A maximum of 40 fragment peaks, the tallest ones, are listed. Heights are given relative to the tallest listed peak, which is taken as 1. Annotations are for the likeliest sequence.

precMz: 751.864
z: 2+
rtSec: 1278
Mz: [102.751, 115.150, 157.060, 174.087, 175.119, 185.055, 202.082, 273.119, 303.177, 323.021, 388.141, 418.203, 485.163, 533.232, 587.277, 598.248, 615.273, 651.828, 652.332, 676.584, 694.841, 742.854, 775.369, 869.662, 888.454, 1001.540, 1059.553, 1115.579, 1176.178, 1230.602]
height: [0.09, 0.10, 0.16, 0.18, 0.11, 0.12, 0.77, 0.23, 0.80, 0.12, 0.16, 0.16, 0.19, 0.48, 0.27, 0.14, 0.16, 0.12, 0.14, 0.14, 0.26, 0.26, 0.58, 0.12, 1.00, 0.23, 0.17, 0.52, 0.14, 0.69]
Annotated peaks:
175.119,y1
303.177,y2
418.203,y3
533.232,y4
775.369,y5
888.454,y6
1001.540,y7
1115.579,y9
1230.602,y10
694.841,y12(2+)
202.082,b2
273.119,b3
388.141,b4
615.273,b7
185.055,b2-NH3
485.163,b6-NH3
598.248,b7-NH3
174.087,a2
587.277,a7
742.854,prec-H2O(2+)
Top hit: NSADGGILK(+114.04)DDQR
Reliability: very high, 99%
Mods: a diglycine remnant of ubiquitin on K9
Formula: C59H99N21O25
Intensity explained: 85%
Backbone bonds with an ion: 11 of 12
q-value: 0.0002
Residues the ladder does not order: none

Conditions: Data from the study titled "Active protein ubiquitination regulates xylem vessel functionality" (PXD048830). Organism of origin: Arabidopsis thaliana. Experimental condition: material: seedling; treatment: dexamethasone (DEX); dose: 10 uM; time: 6 h; medium: Murashige and Skoog medium; extract: ubiquitin remnant (K-ε-GG) peptide immunoprecipitation. The proteins underwent trypsin digestion. Setup: Q Exactive Plus, HCD.